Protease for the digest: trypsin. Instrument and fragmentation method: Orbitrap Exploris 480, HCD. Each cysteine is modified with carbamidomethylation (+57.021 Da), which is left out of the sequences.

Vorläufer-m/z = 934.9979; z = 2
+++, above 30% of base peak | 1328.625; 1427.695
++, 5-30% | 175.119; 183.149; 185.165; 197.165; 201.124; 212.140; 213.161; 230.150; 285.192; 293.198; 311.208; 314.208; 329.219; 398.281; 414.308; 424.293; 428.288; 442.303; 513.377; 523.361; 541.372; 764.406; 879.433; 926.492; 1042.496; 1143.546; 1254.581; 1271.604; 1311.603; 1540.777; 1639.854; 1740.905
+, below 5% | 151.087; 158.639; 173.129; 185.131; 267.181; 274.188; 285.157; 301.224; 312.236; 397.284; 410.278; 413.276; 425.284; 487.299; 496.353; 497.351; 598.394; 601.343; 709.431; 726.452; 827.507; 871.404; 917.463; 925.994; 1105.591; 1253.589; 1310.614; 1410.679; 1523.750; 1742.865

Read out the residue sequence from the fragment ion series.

Since the precursor at m/z 934.9979 has charge 2+, its neutral mass is 1867.981 Da.

We read the y series from the C-terminus, starting from water plus a proton (19.018):
y1 175.119: +156.101 = R
y2 274.188: +99.069 = V
y4 487.299: +213.111 = possibly G + R, or N + V (order not shown)
y5 601.343: +114.044 = N
y6 764.406: +163.063 = Y
y7 879.433: +115.027 = D
y8 1042.496: +163.063 = Y
y9 1143.546: +101.050 = T
y10 1271.604: +128.058 = Q
y11 1328.625: +57.021 = G
y12 1427.695: +99.070 = V
y13 1540.777: +113.082 = L/I
y14 1639.854: +99.077 = V
y15 1740.905: +101.051 = T
Final y -> MH+: 128.08 = K

For the b series, read from the N-terminus and start from a proton (1.007):
b2 230.150: +229.143 = possibly K + T (order not shown)
b3 329.219: +99.069 = V
b4 442.303: +113.084 = L/I
b5 541.372: +99.069 = V
b6 598.394: +57.022 = G
b7 726.452: +128.058 = Q
b8 827.507: +101.055 = T
b10 1105.591: +278.084 = possibly D + Y, or M + M(+15.99) (order not shown)

Sequence with mass gaps: KTVLVGQTYDYN[213.111]VR. Leu and Ile weigh the same, so both are written L.

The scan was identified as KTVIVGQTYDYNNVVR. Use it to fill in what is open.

NV weighs 213.111, for the gap of 213.111.
Its calculated mass is 1867.979 Da, and the precursor gives 1867.981.

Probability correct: 0.99
Explained peaks: y1 175.12, y2 274.19, y4 487.30, y5 601.34, y6 764.41, y7 879.43, y8 1042.50, y9 1143.55, y10 1271.60, y11 1328.63, y12 1427.70, y13 1540.78, y14 1639.85, y15 1740.91, b2 230.15, b3 329.22, b4 442.30, b5 541.37, b6 598.39, b7 726.45, b8 827.51, b10 1105.59, y10-H2O 1253.59, y10-NH3 1254.58, y11-H2O 1310.61, y11-NH3 1311.60, y12-NH3 1410.68, y13-NH3 1523.75, b2-H2O 212.14, b3-H2O 311.21, b4-H2O 424.29, b5-H2O 523.36, b7-NH3 709.43, a3 301.22, a4 414.31, a5 513.38, precursor-H2O++ 925.99, precursor-NH3++ 926.49, internal TV-CO 173.13, internal VI-CO 185.17, internal TV 201.12, internal VI 213.16, internal VGQ 285.16, internal TVI 314.21, internal TVIV 413.28